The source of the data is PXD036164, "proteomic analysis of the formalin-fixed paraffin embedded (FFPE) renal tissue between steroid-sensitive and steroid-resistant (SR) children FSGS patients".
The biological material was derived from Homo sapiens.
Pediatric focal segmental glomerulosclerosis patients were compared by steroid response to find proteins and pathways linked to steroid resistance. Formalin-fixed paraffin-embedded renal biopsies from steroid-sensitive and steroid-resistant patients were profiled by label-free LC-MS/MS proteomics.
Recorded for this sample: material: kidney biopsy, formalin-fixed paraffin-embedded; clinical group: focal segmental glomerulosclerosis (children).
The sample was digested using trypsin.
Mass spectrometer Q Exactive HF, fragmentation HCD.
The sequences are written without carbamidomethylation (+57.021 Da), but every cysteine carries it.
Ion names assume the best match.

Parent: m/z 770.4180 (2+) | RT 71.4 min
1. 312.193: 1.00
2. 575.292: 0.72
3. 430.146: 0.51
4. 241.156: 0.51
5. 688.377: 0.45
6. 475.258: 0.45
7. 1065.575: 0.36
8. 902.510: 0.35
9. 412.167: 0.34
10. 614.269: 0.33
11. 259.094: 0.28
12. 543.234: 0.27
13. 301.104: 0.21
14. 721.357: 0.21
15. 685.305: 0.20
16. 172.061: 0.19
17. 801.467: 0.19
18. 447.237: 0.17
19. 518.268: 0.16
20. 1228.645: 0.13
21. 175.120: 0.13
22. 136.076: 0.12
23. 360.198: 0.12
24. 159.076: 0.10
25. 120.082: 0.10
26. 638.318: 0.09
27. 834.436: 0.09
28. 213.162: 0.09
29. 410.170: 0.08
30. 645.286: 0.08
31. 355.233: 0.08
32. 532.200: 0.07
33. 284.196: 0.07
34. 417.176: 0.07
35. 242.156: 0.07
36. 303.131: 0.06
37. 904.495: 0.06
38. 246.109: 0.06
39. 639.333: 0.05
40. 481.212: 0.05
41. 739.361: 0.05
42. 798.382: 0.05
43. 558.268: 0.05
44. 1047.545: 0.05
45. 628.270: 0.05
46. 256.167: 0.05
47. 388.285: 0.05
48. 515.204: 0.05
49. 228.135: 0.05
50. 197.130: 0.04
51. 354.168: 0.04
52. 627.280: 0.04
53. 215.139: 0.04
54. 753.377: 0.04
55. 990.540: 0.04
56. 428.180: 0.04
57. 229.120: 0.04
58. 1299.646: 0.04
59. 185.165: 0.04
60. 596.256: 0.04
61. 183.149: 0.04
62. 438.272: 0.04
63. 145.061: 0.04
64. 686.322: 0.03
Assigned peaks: 175.120 -> y1; 360.198 -> y3; 447.237 -> y4; 518.268 -> y5; 575.292 -> y6; 688.377 -> y7; 801.467 -> y8; 902.510 -> y9; 1065.575 -> y10; 1228.645 -> y11; 1299.646 -> y12; 241.156 -> b2; 312.193 -> b3; 475.258 -> b4; 638.318 -> b5; 739.361 -> b6; 558.268 -> y6-NH3; 1047.545 -> y10-H2O; 721.357 -> b6-H2O; 834.436 -> b7-H2O; 213.162 -> a2; 284.196 -> a3; 145.061 -> internal SG; 159.076 -> internal AS; 197.130 -> internal TL-H2O; 215.139 -> internal TL; 355.233 -> internal LIGA; 410.170 -> internal YYT-H2O; 428.180 -> internal YYT; 136.076 -> Imm-Y
Ranked matches:
1. [Formyl]-LVAYYTLIGASGQR, probability 90%
Calculated monoisotopic mass: 1538.8093 Da; Precursor mass error: +7.9 ppm; Bonds covered: 11 of 13; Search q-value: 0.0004; From protein: Complement C3 (C3, P01024); Protein positions: 531-544; Species: Homo sapiens; Observed mass: 1538.821 Da